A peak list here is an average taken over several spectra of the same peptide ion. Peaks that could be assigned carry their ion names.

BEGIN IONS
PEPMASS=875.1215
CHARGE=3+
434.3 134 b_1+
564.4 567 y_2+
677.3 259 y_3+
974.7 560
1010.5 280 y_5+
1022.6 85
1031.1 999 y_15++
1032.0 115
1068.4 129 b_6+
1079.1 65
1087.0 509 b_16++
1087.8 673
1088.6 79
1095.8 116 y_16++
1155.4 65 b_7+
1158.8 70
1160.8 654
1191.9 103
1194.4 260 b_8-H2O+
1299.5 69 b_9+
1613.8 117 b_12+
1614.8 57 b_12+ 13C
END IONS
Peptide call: (itraq8)-EEFENDSGSSQVFWLLK(itraq8)
Match probability: 99%
PTMs: an iTRAQ 8-plex tag on the N-terminus and an iTRAQ 8-plex tag on K17; Molecular formula: C105[13C]14H179N27[15N]2O37; Calculated monoisotopic mass: 2622.3427 Da

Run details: The sample under study is from Arabidopsis thaliana. Ions fragmented via CID. Fragment masses are of low resolution, good to about 0.5 m/z.